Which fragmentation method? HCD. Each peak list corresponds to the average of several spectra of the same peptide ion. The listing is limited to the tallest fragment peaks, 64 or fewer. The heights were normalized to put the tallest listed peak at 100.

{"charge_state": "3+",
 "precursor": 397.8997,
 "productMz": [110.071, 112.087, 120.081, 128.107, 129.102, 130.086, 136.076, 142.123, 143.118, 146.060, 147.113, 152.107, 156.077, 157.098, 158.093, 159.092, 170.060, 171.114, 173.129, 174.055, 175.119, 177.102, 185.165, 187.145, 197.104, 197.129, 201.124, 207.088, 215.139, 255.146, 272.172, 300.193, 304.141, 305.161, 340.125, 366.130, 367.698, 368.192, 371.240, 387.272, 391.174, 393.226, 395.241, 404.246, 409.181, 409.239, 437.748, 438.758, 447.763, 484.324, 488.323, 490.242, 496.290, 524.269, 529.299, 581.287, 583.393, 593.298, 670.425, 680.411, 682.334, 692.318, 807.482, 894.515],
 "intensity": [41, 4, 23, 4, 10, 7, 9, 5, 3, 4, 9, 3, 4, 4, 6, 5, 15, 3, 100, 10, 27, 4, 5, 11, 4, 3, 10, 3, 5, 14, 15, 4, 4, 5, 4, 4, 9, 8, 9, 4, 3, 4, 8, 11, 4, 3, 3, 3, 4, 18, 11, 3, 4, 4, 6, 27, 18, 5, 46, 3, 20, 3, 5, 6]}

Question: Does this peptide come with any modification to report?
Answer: No modifications to list.

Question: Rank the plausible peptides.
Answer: {"SLPSHSVIVPR": "99%"}

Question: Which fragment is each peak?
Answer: 173.13 [a2] | 670.43 [y6] | 110.07 [Imm-H] | 175.12 [y1] | 484.32 [y4] | 583.39 [y5] | 272.17 [y2] | 255.15 [y2-NH3] | 404.25 [y7++] | 201.12 [b2] | 371.24 [y3] | 395.24 [y7-H2O++] | 894.52 [y8] | 158.09 [y1-NH3] | 807.48 [y7] | 409.18 [PSHS internal] | 112.09 [Imm-R-NH3] | 300.19 [SVI internal] | 447.76 [y8++] | 496.29 [y9++] | 438.76 [y8-H2O++] | 197.13 [VP internal]

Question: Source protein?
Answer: Beta sliding clamp (dnaN, P0A988), residues 187 to 197.

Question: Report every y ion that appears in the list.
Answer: y1, y2, y3, y4, y5, y6, y7, y8 and y9.

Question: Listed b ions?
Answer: b2.

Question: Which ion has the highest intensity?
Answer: The identity of the m/z 173.129 peak is a2: the first 2 residues (SL), charge 1+, minus CO.